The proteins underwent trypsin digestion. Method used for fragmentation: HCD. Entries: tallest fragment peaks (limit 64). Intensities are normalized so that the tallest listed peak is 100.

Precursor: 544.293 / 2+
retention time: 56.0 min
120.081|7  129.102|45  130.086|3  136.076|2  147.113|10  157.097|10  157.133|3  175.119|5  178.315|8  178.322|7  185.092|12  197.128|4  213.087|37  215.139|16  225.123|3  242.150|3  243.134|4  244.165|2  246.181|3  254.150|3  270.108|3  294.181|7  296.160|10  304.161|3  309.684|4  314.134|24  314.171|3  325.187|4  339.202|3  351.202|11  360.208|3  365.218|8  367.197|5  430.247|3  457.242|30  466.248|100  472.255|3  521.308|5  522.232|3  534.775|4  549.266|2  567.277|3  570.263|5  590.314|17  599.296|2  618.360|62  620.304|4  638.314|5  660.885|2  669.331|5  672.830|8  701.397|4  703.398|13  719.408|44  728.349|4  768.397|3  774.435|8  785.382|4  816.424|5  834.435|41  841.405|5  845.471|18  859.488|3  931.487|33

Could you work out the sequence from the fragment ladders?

For precursor m/z 544.293 and charge 2+: neutral mass 1086.571 Da.

Stepping through the y ions from the C-terminus, beginning from water plus a proton (19.018):
y1 147.113: +128.095 = K
y2 294.181: +147.068 = F
y3 365.218: +71.037 = A
y? 521.308: +156.090 = a gap consistent with R, or G + V
y? 618.360: +97.052 = P
y? 719.408: +101.048 = T
y? 834.435: +115.027 = D
y? 931.487: +97.052 = P
From the last y ion to the whole peptide (MH+): 156.09 = a gap consistent with R, or G + V

From a start of one proton (1.007), the b ions read from the N-terminal end:
b? 157.097: +156.090 = a gap consistent with R, or G + V
b? 254.150: +97.053 = P
b? 567.277: +313.127 = an unassigned stretch

Together the steps give {156.090}PDTP{156.090}AFK, with each open stretch written as its mass.

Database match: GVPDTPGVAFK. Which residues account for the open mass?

Gap 156.090 -> GV (156.090)
Gap 156.090 -> GV (156.090)
The whole peptide comes to 1086.571 Da, against 1086.571 measured.

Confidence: 0.99
Peak labels:
120.081  Imm-F
129.102  a2
130.086  y1-NH3
147.113  y1
157.097  b2
185.092  internal-PD-CO
197.128  internal-VP
213.087  internal-PD
254.150  b3
294.181  y2
309.684  y6(2+)
314.134  internal-PDT
325.187  internal-PGVA
351.202  y7-H2O(2+)
360.208  y7(2+)
365.218  y3
457.242  y9-H2O(2+)
466.248  y9(2+)
472.255  internal-PGVAF
521.308  y5
549.266  b6-H2O
567.277  b6
618.360  y6
701.397  y7-H2O
719.408  y7
816.424  y8-H2O
834.435  y8
931.487  y9
Probable co-eluting peptide: EIAALGGDITK (2+), giving b2 243.134, b3 314.171, y6 590.314, y7 703.398, y8 774.435, y9 845.471